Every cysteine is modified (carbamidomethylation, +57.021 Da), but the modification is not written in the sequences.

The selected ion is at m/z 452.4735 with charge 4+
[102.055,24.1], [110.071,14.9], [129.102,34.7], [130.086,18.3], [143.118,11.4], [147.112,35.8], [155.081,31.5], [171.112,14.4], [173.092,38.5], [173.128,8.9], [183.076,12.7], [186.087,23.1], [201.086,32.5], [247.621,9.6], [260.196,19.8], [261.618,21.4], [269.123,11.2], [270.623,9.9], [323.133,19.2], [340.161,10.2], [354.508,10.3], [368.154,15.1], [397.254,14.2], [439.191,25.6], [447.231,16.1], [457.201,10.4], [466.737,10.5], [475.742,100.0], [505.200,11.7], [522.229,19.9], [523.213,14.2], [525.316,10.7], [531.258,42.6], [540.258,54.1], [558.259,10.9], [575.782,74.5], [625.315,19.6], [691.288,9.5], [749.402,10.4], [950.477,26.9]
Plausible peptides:
* EAANATVAEGGSSHQHLK (0.99)
PTMs: none | Molecular formula: C74H119N25O28 | Mass error: -0.4 ppm | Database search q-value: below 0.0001 | Observed mass: 1805.865 Da
Fragment ions: 102.055 (a1), 110.071 (immonium H), 129.102 (y1-H2O), 130.086 (y1-NH3), 143.118 (internal-VA-CO), 147.112 (y1), 171.112 (internal-VA), 173.092 (a2), 183.076 (b2-H2O), 186.087 (internal-AN), 201.086 (b2), 260.196 (y2), 368.154 (b4-H2O), 397.254 (y3), 439.191 (b5-H2O), 447.231 (y8++), 457.201 (b5), 466.737 (y9-H2O++), 475.742 (y9++), 525.316 (y4), 531.258 (y10-H2O++), 540.258 (y10++), 575.782 (y11++), 625.315 (y12++), 749.402 (y6), 950.477 (y9)

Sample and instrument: Derived from Marchantia polymorpha. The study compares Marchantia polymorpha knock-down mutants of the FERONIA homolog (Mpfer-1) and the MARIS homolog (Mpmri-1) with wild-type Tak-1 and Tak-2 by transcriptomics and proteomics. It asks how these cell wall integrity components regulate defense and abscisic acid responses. Sample conditions: run type: fraction series; material: thallus with rhizoids; pooled conditions: Tak-1, Tak-2, Mpfer-1, Mpmri-1; extract: strong cation exchange fractionation; fraction: SCX fraction 8. The peptides come from proteins digested with trypsin. For these measurements the instrument was Q Exactive Plus and fragmentation was done by HCD.